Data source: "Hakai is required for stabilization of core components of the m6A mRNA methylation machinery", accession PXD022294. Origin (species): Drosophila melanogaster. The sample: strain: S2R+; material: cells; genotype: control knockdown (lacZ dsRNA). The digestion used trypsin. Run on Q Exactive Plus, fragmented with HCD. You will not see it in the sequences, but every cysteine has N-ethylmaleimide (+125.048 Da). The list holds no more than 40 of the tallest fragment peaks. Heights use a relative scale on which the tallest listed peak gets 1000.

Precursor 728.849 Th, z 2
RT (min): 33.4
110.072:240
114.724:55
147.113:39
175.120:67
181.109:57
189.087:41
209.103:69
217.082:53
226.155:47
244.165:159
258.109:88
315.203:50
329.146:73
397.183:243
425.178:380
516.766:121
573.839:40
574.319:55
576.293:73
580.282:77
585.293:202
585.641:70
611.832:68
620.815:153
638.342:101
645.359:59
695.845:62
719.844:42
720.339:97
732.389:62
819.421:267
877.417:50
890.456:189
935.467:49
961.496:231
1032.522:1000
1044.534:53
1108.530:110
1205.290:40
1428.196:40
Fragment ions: 175.120 y1 +R; 580.282 y5; 935.467 y8 +QQV; 1032.522 y9 +P; 516.766 y9^2; 585.293 y10^2 +H; 620.815 y11^2 +A; 217.082 b2 +SE; 425.178 b4 +AH; 877.417 b8; 189.087 a2; 397.183 a4; 719.844 precursor-18^2; 720.339 precursor-17^2; 181.109 AH-28 internal; 209.103 AH internal; 110.072 immonium H
Candidate sequences:
  SEAHPQQVGYQGR - very strong
PTMs: none | Elemental formula: C61H93N21O21 | Calculated monoisotopic mass: 1455.6855 Da | Matched intensity: 59% | Bonds covered: 6 of 12 | Residues the ladder does not order: S1-E2, Q6-V8, G9-G12
Probably mixed in: TSSAM[Oxidation]AASSASATAPK (2+, m/z 727.84): 147.113 y1; 244.165 y2; 315.203 y3; 574.319 y6; 645.359 y7; 732.389 y8; 819.421 y9; 890.456 y10; 961.496 y11; 1108.530 y12